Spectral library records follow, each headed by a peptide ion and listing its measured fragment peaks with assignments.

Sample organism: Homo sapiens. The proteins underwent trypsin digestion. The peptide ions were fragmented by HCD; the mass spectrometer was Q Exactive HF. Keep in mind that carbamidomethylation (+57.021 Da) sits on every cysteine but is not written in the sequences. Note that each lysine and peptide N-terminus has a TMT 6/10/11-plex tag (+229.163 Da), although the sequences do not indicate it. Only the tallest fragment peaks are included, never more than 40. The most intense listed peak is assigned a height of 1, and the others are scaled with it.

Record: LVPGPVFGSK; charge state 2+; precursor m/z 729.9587
pk 110.072 0.21
pk 120.081 0.10 = imm(F)
pk 136.076 0.05
pk 155.082 0.09 = PG internal
pk 169.134 0.10 = VP-CO internal
pk 173.150 0.07
pk 175.119 0.06
pk 175.156 0.04
pk 176.160 0.05
pk 176.166 0.04
pk 186.153 0.05
pk 188.160 0.06
pk 188.166 0.04
pk 197.128 0.04 = VP internal
pk 208.051 0.06
pk 229.167 0.04
pk 230.170 1.00 = tag ion
pk 230.177 0.26
pk 248.181 0.20
pk 248.187 0.04
pk 315.259 0.36 = a1
pk 323.208 0.10
pk 342.270 0.06
pk 343.254 0.94 = b1
pk 351.203 0.07 = VPGP internal
pk 376.276 0.20 = y1
pk 384.297 0.07
pk 414.328 0.15 = a2
pk 442.323 0.39 = b2
pk 463.308 0.09 = y2
pk 470.276 0.04
pk 473.329 0.30
pk 481.349 0.07
pk 520.329 0.21 = y3
pk 656.898 0.04
pk 667.398 0.28 = y4
pk 713.433 0.04
pk 863.519 0.11 = y6
pk 920.541 0.10 = y7
pk 1017.593 0.40 = y8
How sure: very high, 99%